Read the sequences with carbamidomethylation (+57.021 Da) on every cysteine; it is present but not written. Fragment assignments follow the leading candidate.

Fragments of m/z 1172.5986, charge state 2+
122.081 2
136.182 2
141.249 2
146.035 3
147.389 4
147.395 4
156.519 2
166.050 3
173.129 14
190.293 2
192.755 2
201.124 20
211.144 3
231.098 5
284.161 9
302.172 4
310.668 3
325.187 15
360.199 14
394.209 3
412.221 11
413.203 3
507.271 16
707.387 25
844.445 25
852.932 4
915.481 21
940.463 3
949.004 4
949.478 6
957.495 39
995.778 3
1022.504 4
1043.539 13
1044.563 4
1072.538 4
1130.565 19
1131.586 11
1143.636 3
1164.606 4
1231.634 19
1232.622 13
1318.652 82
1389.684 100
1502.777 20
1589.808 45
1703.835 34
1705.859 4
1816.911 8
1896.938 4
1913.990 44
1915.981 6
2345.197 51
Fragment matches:
- y4, 360.199
- y5 +F, 507.271
- y7 +SI, 707.387
- y8 +H, 844.445
- y9 +A, 915.481
- y10 +Q, 1043.539
- y11 +S, 1130.565
- y12 +T, 1231.634
- y13 +S, 1318.652
- y14 +A, 1389.684
- y15 +L, 1502.777
- y16 +S, 1589.808
- y17 +N, 1703.835
- y18 +L, 1816.911
- y19 +P, 1913.990
- y19 2+, 957.495
- y21 2+ +TE, 1072.538
- b2 +TV, 201.124
- b3 +T, 302.172
- y19-NH3, 1896.938
- b3-H2O, 284.161
- b4-H2O, 413.203
- a2, 173.129
- internal-PL, 211.144
- internal-TE, 231.098
- internal-PLN, 325.187
- internal-PLNS, 412.221
Interpretation: TVTEPLNSLASTSQAHSIFGGAR (0.99)
Modified residues: none
Molecular formula: C100H162N30O35
Theoretical neutral mass: 2343.1819 Da
Bond coverage: 17 of 22
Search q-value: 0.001
Source protein: Eukaryotic translation initiation factor 4H isoform X1 (LOC113502863, A0A7E5WJ90)

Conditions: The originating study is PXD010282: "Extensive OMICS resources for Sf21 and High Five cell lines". The study covers Spodoptera frugiperda and Trichoplusia ni. Conditions of this sample: strain: High Five; material: cells; extract: tryptic peptides, high pH reversed-phase prefractionated; method: MaxQuant Andromeda peak list, HCD FTMS. Digestion of the proteins employed trypsin. Peaks come from MaxQuant's processed lists, in which most multiply charged fragments are given as 1+.